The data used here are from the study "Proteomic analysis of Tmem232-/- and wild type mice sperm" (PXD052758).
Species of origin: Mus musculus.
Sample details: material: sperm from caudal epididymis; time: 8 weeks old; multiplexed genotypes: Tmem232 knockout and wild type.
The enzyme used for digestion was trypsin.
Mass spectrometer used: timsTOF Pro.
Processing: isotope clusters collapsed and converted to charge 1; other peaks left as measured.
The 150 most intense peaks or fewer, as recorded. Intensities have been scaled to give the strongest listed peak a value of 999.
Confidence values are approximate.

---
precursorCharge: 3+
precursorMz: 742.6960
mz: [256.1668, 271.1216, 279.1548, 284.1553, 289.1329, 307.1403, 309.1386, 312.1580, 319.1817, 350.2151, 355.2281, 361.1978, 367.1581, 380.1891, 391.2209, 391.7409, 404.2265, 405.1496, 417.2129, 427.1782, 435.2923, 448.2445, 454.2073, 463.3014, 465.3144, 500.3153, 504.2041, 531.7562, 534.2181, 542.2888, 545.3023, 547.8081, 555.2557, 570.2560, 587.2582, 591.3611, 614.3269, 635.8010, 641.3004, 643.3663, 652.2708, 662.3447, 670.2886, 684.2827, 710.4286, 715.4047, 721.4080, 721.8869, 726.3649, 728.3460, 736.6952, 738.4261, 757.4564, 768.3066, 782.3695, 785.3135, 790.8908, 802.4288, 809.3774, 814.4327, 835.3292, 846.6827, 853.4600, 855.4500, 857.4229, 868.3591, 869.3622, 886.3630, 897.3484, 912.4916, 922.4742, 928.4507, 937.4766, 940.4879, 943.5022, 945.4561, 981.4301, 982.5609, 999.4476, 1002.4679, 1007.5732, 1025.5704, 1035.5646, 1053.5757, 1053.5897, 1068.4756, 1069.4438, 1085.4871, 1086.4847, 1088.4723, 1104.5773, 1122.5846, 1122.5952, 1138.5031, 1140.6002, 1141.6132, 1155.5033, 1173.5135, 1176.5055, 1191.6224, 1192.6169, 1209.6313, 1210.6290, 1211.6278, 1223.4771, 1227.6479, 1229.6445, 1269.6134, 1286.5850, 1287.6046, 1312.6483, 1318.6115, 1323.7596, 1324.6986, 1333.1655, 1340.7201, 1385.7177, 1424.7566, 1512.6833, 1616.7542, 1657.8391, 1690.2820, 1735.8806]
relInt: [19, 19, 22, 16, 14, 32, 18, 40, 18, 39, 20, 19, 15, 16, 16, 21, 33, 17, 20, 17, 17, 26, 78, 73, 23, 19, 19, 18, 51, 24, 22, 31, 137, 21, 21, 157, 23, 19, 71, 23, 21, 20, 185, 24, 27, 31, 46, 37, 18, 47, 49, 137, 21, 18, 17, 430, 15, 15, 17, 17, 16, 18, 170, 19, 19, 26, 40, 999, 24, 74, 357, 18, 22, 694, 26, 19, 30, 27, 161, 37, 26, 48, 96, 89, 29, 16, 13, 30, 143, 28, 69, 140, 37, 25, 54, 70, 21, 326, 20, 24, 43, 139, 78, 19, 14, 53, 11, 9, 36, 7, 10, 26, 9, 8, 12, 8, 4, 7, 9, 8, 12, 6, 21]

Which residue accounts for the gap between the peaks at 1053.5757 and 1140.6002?
The distance between the peaks is 87.0245, which fits the residue mass of serine (S), 87.0320.

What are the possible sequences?
VIHLQFN[Deamidated]SISSLTDDTFC[Carbamidomethyl]K (very strong)

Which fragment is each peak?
{"307.14": "y2", "454.21": "y3", "555.26": "y4", "670.29": "y5", "785.31": "y6", "886.36": "y7", "999.45": "y8", "1086.48": "y9", "1173.51": "y10", "587.26": "y10 2+", "1286.59": "y11", "350.22": "b3", "463.30": "b4", "591.36": "b5", "738.43": "b6", "853.46": "b7", "940.49": "b8", "1053.58": "b9", "1140.60": "b10", "1227.65": "b11", "614.33": "b11 2+", "1340.72": "b12", "289.13": "y2-H2O", "652.27": "y5-H2O", "868.36": "y7-H2O", "981.43": "y8-H2O", "1068.48": "y9-H2O", "1069.44": "y9-NH3", "1155.50": "y10-H2O", "721.41": "b6-NH3", "922.47": "b8-H2O", "1035.56": "b9-H2O", "1122.60": "b10-H2O", "1209.63": "b11-H2O", "662.34": "b12-NH3 2+", "1424.76": "b13-NH3", "912.49": "a8", "736.70": "precursor-H2O 3+", "1141.61": "b10 iso1", "1210.63": "b11-H2O iso1", "1211.63": "b11-H2O iso2"}

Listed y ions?
y2, y3, y4, y5, y6, y7, y8, y9, y10 and y11.

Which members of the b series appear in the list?
b3, b4, b5, b6, b7, b8, b9, b10, b11 and b12.

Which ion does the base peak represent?
What appears at m/z 886.3630 is y7, namely the last 7 residues (TDDTFCK), charge 1+.